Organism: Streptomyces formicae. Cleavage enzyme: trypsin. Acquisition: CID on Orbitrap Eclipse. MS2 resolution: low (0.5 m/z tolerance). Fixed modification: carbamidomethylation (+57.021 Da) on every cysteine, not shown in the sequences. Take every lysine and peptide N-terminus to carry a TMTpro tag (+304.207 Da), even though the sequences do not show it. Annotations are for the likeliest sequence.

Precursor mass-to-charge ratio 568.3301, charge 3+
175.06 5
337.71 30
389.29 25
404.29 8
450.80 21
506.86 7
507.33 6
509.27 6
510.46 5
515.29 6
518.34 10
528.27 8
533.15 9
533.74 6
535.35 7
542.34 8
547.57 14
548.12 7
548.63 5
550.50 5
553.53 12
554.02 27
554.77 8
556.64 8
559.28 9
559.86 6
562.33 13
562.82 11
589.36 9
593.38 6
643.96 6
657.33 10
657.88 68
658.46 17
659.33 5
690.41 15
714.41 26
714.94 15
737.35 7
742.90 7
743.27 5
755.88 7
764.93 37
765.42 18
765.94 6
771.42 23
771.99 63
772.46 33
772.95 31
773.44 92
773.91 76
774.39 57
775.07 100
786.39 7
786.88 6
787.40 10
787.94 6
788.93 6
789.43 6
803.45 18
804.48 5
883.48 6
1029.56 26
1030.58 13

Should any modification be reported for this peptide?
No, none to report.

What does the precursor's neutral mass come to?
1701.968 Da, the result of (m/z minus 1.00728) times 3.

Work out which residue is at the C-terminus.
Arginine, written R.

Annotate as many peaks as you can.
175.06 [y1], 389.29 [y3], 589.36 [y5], 690.41 [y6], 803.45 [y7], 1029.56 [y9], 515.29 [y9 2+], 404.29 [b1], 337.71 [b3 2+], 771.42 [b4], 450.80 [b5 2+], 507.33 [b6 2+], 657.88 [b9 2+], 714.41 [b10 2+], 764.93 [b11 2+], 883.48 [b5-NH3], 518.34 [y4 or b2], 562.33 [p-H2O 3+], 804.48 [y7 iso1], 1030.58 [y9 iso1]

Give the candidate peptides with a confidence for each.
- VNRPELTAELTR (prob. 99%)

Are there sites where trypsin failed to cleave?
Missed cleavages: none.

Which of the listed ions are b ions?
b1, b3, b4, b5, b6, b9, b10 and b11.